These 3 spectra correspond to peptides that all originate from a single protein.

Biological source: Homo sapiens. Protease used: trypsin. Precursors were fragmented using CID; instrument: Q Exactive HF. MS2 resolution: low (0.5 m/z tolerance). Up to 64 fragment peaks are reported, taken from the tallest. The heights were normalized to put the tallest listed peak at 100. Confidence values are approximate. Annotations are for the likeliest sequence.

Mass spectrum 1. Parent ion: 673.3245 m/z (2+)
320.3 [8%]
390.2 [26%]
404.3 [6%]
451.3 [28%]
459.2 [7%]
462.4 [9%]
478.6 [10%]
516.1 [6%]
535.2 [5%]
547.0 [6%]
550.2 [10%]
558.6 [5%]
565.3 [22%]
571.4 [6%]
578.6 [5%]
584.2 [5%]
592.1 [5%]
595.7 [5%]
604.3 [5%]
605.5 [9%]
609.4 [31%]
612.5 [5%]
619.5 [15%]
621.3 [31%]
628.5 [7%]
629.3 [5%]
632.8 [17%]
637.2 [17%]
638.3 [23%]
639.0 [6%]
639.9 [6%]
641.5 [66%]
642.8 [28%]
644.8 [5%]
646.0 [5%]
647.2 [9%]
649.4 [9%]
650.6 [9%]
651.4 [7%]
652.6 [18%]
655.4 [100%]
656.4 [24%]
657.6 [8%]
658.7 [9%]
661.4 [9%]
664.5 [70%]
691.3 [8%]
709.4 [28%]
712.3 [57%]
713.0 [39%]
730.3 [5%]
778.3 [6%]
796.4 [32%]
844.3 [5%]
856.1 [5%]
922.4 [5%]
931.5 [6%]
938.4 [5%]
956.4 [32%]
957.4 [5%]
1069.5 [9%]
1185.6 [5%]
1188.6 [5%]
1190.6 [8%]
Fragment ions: 451.3 [y1]; 565.3 [y2]; 709.4 [y4]; 796.4 [y5]; 956.4 [y6]; 1069.5 [y7]; 390.2 [b3]; 550.2 [b4]; 637.2 [b5]; 691.3 [y4-18]; 778.3 [y5-18]; 938.4 [y6-18]; 664.5 [precursor-18^2]; 957.4 [y6 isotope]
Best candidate: M(+15.99)EIC(+57.02)SGSNK(+304.21) (confident)

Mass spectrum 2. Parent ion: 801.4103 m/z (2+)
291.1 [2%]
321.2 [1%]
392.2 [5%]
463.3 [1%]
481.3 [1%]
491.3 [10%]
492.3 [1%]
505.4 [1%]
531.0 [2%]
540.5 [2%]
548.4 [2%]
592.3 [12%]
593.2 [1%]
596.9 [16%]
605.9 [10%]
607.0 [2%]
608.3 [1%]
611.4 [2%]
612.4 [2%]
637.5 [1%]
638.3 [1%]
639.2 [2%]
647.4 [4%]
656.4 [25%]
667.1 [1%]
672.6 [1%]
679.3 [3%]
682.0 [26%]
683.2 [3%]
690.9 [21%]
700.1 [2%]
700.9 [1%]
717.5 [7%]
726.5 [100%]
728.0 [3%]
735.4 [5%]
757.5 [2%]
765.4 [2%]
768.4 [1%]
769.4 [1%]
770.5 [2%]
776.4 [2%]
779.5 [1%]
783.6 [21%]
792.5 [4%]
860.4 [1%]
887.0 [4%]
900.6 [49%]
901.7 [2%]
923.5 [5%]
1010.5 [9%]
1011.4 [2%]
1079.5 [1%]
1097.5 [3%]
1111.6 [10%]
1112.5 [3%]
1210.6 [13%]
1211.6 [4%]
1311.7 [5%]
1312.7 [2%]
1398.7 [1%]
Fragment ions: 291.1 [y3]; 392.2 [y4]; 679.3 [y7]; 1010.5 [y10]; 1111.6 [y11]; 491.3 [b1]; 776.4 [b4]; 923.5 [b5]; 1097.5 [b7]; 1210.6 [b8]; 1311.7 [b9]; 1398.7 [b10]; 592.3 [b2 or y6]; 792.5 [precursor-18^2]; 492.3 [b1 isotope]; 1011.4 [y10 isotope]; 1112.5 [y11 isotope]; 1211.6 [b8 isotope]; 1312.7 [b9 isotope]
Best candidate: (+304.21)-WTPSFSSITSAN (confident)

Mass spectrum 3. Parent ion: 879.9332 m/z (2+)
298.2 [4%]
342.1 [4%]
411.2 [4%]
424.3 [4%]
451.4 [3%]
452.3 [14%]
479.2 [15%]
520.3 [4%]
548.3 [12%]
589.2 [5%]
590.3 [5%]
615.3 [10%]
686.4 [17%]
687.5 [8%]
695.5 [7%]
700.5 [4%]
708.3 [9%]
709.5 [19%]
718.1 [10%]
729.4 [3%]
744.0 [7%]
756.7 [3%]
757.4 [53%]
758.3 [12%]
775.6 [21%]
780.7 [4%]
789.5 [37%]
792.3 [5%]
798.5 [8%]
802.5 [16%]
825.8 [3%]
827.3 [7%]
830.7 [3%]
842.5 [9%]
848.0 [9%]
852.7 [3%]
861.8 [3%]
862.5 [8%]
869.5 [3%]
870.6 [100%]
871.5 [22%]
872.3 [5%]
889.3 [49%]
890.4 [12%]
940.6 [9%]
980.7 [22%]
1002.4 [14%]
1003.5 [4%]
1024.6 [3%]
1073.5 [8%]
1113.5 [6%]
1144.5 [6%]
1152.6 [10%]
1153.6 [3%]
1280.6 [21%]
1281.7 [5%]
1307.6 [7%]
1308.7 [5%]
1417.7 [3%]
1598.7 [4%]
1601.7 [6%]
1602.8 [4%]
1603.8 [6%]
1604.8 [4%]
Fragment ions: 342.1 [y2]; 479.2 [y3]; 792.3 [y6]; 889.3 [y7]; 1002.4 [y8]; 1073.5 [y9]; 1144.5 [y10]; 1307.6 [y11]; 452.3 [b1]; 615.3 [b2]; 686.4 [b3]; 757.4 [b4]; 870.6 [b5]; 1024.6 [b7]; 1152.6 [b8]; 1280.6 [b9]; 1417.7 [b10]; 709.5 [b10^2]; 789.5 [b11^2]; 589.2 [y4-18]; 590.3 [y4-17]; 424.3 [a1]; 729.4 [a4]; 842.5 [a5]; 687.5 [b3 isotope]; 758.3 [b4 isotope]; 871.5 [b5 isotope]; 890.4 [y7 isotope]; 1003.5 [y8 isotope]; 1153.6 [b8 isotope]; 1281.7 [b9 isotope]; 1308.7 [y11 isotope]
Best candidate: (+304.21)-FYAALPGQQHC(+57.02)Y (confident)

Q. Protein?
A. Mediator of RNA polymerase II transcription subunit 1 (MED1, Q15648).